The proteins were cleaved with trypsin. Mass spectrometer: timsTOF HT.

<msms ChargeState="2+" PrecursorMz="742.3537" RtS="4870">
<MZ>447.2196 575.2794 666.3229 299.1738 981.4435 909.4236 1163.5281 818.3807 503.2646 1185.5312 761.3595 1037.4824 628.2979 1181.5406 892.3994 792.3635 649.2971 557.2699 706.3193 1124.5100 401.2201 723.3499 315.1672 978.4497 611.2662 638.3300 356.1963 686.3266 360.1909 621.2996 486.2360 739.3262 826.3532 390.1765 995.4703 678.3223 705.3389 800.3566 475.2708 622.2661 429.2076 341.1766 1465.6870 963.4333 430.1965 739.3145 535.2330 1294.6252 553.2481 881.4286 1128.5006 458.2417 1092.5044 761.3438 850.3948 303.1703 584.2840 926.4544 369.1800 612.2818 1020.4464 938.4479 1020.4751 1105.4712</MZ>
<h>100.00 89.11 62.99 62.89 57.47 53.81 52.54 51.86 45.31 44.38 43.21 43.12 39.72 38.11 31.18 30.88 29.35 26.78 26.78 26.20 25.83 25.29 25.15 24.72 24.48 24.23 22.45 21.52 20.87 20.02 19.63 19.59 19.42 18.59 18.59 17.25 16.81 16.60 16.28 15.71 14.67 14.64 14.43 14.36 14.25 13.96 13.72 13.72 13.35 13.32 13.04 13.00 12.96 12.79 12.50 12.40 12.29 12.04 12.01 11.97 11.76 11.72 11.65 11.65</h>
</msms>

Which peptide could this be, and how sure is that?
- NAIGFYGWQSGLGN (prob. 0.99)

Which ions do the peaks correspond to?
303.1703 y3 +LGN; 360.1909 y4 +G; 447.2196 y5 +S; 575.2794 y6 +Q; 761.3595 y7 +W; 818.3807 y8 +G; 981.4435 y9 +Y; 1128.5006 y10 +F; 1185.5312 y11 +G; 299.1738 b3 +NAI; 356.1963 b4 +G; 503.2646 b5 +F; 666.3229 b6 +Y; 723.3499 b7 +G; 909.4236 b8 +W; 1037.4824 b9 +Q; 1124.5100 b10 +S; 1181.5406 b11 +G; 1294.6252 b12 +L; 429.2076 y5-H2O; 430.1965 y5-NH3; 557.2699 y6-H2O; 800.3566 y8-H2O; 963.4333 y9-H2O; 486.2360 b5-NH3; 649.2971 b6-NH3; 705.3389 b7-H2O; 706.3193 b7-NH3; 892.3994 b8-NH3; 1020.4464 b9-NH3; 1163.5281 b11-H2O; 475.2708 a5; 638.3300 a6; 881.4286 a8; 315.1672 internal SGLG; 535.2330 internal YGWQ